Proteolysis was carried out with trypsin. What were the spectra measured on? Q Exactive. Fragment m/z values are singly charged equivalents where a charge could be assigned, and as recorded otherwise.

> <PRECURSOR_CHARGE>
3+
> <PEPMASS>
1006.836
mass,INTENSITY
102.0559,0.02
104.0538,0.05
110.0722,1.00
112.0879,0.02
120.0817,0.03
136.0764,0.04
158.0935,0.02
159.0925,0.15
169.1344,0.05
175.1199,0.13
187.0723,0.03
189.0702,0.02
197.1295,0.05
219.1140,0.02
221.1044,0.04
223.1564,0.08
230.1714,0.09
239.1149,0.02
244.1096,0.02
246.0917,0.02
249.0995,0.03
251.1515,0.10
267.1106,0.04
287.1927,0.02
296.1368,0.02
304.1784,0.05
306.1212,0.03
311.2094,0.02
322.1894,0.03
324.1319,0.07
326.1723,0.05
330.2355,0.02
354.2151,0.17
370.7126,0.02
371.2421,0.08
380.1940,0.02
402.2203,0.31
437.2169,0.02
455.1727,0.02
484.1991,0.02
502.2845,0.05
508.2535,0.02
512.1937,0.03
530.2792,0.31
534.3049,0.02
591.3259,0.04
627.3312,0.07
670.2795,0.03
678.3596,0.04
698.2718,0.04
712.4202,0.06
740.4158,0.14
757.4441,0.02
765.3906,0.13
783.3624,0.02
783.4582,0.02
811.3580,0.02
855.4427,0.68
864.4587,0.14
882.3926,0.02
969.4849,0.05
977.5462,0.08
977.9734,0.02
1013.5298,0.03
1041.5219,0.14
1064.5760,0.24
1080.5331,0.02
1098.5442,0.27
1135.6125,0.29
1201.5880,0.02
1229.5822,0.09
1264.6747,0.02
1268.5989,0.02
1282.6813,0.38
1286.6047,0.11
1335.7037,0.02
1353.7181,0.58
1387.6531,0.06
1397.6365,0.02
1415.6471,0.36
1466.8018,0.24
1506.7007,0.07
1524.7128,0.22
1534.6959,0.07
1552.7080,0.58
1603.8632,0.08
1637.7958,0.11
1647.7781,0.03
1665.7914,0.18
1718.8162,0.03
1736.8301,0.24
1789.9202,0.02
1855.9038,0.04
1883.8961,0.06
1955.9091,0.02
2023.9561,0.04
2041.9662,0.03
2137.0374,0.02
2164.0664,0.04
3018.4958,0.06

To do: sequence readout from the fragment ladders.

With m/z 1006.836 and charge 3+, the precursor has a neutral mass of 3017.486 Da.

y series, C-terminal end first, starting from the mass of water plus a proton (19.018):
y1 175.1199: +156.1021 = R
y3 371.2421: +196.1222 = a gap, perhaps P + V
y4 534.3049: +163.0628 = Y
y5 591.3259: +57.0210 = G
y6 678.3596: +87.0337 = S
y7 765.3906: +87.0310 = S
y8 864.4587: +99.0681 = V
y9 977.5462: +113.0875 = L/I
y10 1064.5760: +87.0298 = S
y11 1135.6125: +71.0365 = A
y12 1282.6813: +147.0688 = F
y13 1353.7181: +71.0368 = A
y14 1466.8018: +113.0837 = L/I
y15 1603.8632: +137.0614 = H
y17 1789.9202: +186.0570 = a gap, perhaps A + D, or E + G
y 2164.0664: +374.1462 = an unresolved gap
Last y ion to MH+: 854.43 = an unresolved gap

Beginning at a proton (1.007), read the b ions from the N-terminus:
b1 287.1927: +286.1854 = G with the terminal +229.16
b2 402.2203: +115.0276 = D
b3 530.2792: +128.0589 = Q
b4 627.3312: +97.0520 = P
b5 740.4158: +113.0846 = L/I
b6 855.4427: +115.0269 = D
b7 1041.5219: +186.0792 = W
b8 1098.5442: +57.0223 = G
b9 1229.5822: +131.0380 = M
b10 1286.6047: +57.0225 = G
b11 1415.6471: +129.0424 = E
b12 1552.7080: +137.0609 = H
b13 1665.7914: +113.0834 = L/I
b14 1736.8301: +71.0387 = A
b15 1883.8961: +147.0660 = F
b17 2041.9662: +158.0701 = a gap, perhaps A + S, or G + T

Putting the steps together: (+229.16)-GDQPLDWGMGEHLAFASLVSSGY[196.1222]R. This is not a full sequence. Leu and Ile weigh the same, so both are written L.

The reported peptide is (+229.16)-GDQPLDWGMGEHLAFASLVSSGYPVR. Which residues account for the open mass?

196.1222 Da is PV, whose residues add up to 196.121.
Whole peptide: calculated 3017.491 Da, measured 3017.486.

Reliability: near certain, 99%
Fragment annotation: 175.12 y1+, 371.24 y3+, 534.30 y4+, 591.33 y5+, 678.36 y6+, 765.39 y7+, 864.46 y8+, 977.55 y9+, 1064.58 y10+, 1135.61 y11+, 1282.68 y12+, 1353.72 y13+, 1466.80 y14+, 1603.86 y15+, 1789.92 y17+, 2164.07 y20+, 287.19 b1+, 402.22 b2+, 530.28 b3+, 627.33 b4+, 740.42 b5+, 855.44 b6+, 1041.52 b7+, 1098.54 b8+, 1229.58 b9+, 1286.60 b10+, 1415.65 b11+, 1552.71 b12+, 1665.79 b13+, 1736.83 b14+, 1883.90 b15+, 977.97 b16++, 2041.97 b17+, 158.09 y1-NH3+, 354.22 y3-NH3+, 1264.67 y12-H2O+, 1335.70 y13-H2O+, 1080.53 b8-H2O+, 1268.60 b10-H2O+, 1397.64 b11-H2O+, 1534.70 b12-H2O+, 1647.78 b13-H2O+, 1718.82 b14-H2O+, 2023.96 b17-H2O+, 2137.04 b18-H2O+, 502.28 a3+, 712.42 a5+, 1013.53 a7+, 1201.59 a9+, 1387.65 a11+, 1524.71 a12+, 1637.80 a13+, 1855.90 a15+, 3018.50 p+, 169.13 int PV-CO, 187.07 int GE, 189.07 int GM, 197.13 int PV, 219.11 int AF, 223.16 int HL-CO, 239.11 int EH-CO, 244.11 int WG, 246.09 int GMG, 249.10 int EH-H2O, 251.15 int HL, 267.11 int EH, 306.12 int GEH-H2O, 322.19 int HLA, 324.13 int GEH, 326.17 int PLD, 380.19 int EHL, 437.22 int GEHL, 455.17 int MGEH, 102.06 imm E, 104.05 imm M, 110.07 imm H, 112.09 imm R-NH3, 120.08 imm F, 136.08 imm Y, 159.09 imm W, 230.17 whole tag